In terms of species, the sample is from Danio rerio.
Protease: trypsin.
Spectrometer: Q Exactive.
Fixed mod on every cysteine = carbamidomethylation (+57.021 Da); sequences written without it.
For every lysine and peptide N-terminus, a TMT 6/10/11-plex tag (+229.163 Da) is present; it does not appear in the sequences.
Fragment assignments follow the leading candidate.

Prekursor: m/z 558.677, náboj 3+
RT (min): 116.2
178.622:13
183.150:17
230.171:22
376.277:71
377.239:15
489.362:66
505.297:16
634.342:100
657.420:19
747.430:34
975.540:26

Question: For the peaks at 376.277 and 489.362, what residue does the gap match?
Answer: Spacing 113.085 -> leucine or isoleucine (L/I), residue mass 113.084.

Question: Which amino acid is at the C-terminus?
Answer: Lysine [K].

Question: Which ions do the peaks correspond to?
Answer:
- 376.277: y1+
- 489.362: y2+
- 377.239: b1+
- 505.297: b2+
- 634.342: b3+
- 747.430: b4+
- 975.540: b6+
- 230.171: whole tag

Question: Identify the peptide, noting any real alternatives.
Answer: FQELLDPLLK
Match confidence: very high, 99%
Alternative assignments: n/a